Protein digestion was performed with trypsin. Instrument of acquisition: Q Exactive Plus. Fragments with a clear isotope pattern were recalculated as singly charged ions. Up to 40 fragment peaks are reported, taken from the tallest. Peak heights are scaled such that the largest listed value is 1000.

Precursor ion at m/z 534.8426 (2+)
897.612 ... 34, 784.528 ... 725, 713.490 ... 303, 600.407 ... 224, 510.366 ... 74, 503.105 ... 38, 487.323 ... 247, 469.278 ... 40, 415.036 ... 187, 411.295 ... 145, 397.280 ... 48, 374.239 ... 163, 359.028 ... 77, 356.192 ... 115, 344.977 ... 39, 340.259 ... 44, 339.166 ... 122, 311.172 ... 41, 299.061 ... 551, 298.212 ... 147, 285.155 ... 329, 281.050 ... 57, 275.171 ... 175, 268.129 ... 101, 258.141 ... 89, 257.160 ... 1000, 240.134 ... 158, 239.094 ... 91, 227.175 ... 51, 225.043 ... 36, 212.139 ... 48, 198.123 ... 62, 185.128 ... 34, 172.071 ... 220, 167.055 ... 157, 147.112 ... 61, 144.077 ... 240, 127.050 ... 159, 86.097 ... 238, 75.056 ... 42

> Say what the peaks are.
86.097 (L/I immonium); 144.077 (a1); 147.112 (y1); 172.071 (b1); 185.128 (int. LA); 227.175 (int. LI); 257.160 (a2); 268.129 (b2-NH3); 275.171 (y2); 285.155 (b2); 298.212 (int. LAL); 339.166 (b3-NH3); 340.259 (int. LIL); 356.192 (b3); 374.239 (y3); 411.295 (int. LALI); 469.278 (b4); 487.323 (y4); 600.407 (y5); 713.490 (y6); 784.528 (y7); 897.612 (y8)

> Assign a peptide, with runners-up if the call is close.
1) [Carbamidomethyl]-NLALILVQK - 85%

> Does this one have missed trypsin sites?
The peptide contains none.

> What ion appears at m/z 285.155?
m/z 285.155: b2, the first 2 residues (NL), charge 1+.